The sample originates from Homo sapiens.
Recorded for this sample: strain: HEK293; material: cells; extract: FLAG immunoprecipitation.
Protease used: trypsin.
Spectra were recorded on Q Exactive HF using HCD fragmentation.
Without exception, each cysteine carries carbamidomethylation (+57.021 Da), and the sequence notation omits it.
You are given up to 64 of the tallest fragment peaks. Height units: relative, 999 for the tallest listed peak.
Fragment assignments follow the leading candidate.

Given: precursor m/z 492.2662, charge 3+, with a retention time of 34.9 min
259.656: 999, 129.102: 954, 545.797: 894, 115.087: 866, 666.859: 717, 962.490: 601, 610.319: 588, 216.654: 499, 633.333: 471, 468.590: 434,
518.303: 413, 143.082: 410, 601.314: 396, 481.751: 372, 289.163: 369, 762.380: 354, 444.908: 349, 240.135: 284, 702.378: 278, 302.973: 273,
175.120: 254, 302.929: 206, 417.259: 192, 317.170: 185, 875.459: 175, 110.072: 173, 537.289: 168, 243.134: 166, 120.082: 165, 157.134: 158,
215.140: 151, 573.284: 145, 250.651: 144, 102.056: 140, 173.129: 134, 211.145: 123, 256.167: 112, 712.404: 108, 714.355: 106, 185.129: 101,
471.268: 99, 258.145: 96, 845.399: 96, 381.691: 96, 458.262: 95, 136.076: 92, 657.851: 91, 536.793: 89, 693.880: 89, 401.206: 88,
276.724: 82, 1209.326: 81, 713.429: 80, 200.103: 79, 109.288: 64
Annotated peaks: 259.66 y4++; 545.80 y9++; 115.09 a2; 666.86 y11++; 962.49 y8; 610.32 y10++; 633.33 y5; 468.59 y12+++; 518.30 y4; 143.08 b2; 601.31 y10-H2O++; 481.75 y8++; 289.16 y2; 762.38 y6; 444.91 y11+++; 240.14 int(EK-H2O); 702.38 y12++; 175.12 y1; 417.26 y3; 317.17 y5++; 875.46 y7; 537.29 y9-NH3++; 243.13 int(LE); 157.13 int(AL-CO); 215.14 int(LE-CO); 250.65 y4-H2O++; 102.06 immonium E; 256.17 b3; 185.13 int(AL); 258.15 int(EK); 381.69 y6++; 458.26 int(LEKS); 657.85 y11-H2O++; 536.79 y9-H2O++; 713.43 b7
Top hit: AALEKSLEDTKNR
Probability correct: 0.99
Mods: none
Theoretical neutral mass: 1473.7787 Da
Error: -1.3 ppm
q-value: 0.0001
From protein: Keratin, type I cytoskeletal 9 (KRT9, P35527)